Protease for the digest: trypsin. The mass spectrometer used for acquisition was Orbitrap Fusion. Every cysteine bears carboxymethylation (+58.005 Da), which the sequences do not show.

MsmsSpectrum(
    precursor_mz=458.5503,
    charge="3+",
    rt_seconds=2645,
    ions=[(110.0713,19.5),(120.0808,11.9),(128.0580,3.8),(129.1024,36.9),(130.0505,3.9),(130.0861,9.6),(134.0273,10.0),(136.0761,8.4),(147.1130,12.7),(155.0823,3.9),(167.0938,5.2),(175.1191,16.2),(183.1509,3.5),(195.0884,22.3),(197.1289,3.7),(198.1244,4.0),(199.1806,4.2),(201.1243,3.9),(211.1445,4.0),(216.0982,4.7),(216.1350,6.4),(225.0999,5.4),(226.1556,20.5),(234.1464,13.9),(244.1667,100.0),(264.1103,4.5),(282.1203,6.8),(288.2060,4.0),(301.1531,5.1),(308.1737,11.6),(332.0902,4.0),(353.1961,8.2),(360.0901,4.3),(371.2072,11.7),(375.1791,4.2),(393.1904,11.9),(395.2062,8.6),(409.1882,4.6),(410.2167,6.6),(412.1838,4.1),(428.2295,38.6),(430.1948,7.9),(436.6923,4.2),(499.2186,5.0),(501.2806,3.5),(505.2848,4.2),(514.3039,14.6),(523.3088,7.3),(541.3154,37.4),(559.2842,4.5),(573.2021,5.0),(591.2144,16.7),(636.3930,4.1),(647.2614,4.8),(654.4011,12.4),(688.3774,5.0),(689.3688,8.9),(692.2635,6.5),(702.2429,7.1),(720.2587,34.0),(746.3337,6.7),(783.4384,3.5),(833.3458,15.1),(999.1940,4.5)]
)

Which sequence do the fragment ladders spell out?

The neutral mass is 1372.629 Da for the 3+ precursor at m/z 458.5503.

For the y series, read from the C-terminus and start from water plus a proton (19.018):
y1 147.1130: +128.0952 = K
y2 234.1464: +87.0334 = S
y3 371.2072: +137.0608 = H
y4 428.2295: +57.0223 = G
y5 541.3154: +113.0859 = L/I
y6 654.4011: +113.0857 = L/I
y7 783.4384: +129.0373 = E
Step from the last y ion to MH+: 590.20 = a gap that this step does not resolve

Beginning at a proton (1.007), read the b ions from the N-terminus:
b? 301.1531: +300.1458 = a gap that this step does not resolve
b? 430.1948: +129.0417 = E
b? 591.2144: +161.0196 = C(+58.01)
b? 720.2587: +129.0443 = E
b? 833.3458: +113.0871 = L/I

What the steps support is [300.1458 Da]ECELLGHSK; they leave the rest open. Any L could be I.

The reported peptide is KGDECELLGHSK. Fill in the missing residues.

Gap 300.1458 -> KGD (300.143)
Whole peptide: calculated 1372.629 Da, measured 1372.629.

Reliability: 99%
Assigned peaks:
- 147.11: y1
- 234.15: y2
- 371.21: y3
- 428.23: y4
- 541.32: y5
- 654.40: y6
- 783.44: y7
- 301.15: b3
- 430.19: b4
- 591.21: b5
- 720.26: b6
- 833.35: b7
- 129.10: y1-H2O
- 130.09: y1-NH3
- 216.14: y2-H2O
- 353.20: y3-H2O
- 410.22: y4-H2O
- 523.31: y5-H2O
- 636.39: y6-H2O
- 412.18: b4-H2O
- 573.20: b5-H2O
- 702.24: b6-H2O
- 692.26: a6
- 167.09: int(GH-CO)
- 195.09: int(GH)
- 225.10: int(HS)
- 264.11: int(GHS-H2O)
- 282.12: int(GHS)
- 308.17: int(LGH)
- 395.21: int(LGHS)
- 110.07: immonium H